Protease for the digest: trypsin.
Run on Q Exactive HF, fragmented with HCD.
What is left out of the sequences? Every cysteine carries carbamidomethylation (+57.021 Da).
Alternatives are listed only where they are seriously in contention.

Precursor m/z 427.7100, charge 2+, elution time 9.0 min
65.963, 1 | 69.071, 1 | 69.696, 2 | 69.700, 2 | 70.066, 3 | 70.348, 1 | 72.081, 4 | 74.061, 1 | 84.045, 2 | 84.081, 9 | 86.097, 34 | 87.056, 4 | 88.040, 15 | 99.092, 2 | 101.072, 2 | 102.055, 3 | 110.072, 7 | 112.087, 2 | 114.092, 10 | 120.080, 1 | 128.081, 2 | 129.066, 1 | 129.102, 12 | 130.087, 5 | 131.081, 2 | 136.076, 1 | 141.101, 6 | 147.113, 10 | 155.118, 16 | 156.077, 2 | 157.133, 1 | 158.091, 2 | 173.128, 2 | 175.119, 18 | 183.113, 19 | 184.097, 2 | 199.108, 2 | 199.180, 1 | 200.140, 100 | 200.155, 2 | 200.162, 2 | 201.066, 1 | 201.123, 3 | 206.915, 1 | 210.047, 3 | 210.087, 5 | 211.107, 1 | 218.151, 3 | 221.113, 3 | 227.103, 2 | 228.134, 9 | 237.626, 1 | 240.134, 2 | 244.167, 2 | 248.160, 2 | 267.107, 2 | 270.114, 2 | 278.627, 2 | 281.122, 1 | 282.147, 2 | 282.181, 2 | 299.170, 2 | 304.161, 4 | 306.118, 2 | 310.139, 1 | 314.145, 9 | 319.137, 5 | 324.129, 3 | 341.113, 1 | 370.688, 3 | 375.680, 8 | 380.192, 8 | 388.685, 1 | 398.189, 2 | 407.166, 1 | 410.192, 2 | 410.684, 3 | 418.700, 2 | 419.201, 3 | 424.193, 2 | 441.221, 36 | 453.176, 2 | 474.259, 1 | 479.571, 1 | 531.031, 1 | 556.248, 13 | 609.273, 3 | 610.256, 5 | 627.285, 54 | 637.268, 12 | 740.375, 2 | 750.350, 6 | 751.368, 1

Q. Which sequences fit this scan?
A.
  NIADHER, probability 0.99

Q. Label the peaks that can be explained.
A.
mz,ion
200.140,a2
627.285,y5
441.221,y3
86.097,imm L/I
175.119,y1
88.040,imm D
556.248,y4
314.145,y5^2+
228.134,b2
110.072,imm H
610.256,y5-NH3
87.056,a1
304.161,y2
370.688,y6^2+
324.129,int ADH
102.055,imm E
609.273,y5-H2O
112.087,imm R-NH3
424.193,y3-NH3
278.627,y4^2+
282.147,b3-NH3
84.045,imm E-H2O
418.700,prec-H2O^2+
270.114,y4-NH3^2+
453.176,int ADHE
267.107,int HE
158.091,y1-NH3
740.375,y6
299.170,b3
211.107,b2-NH3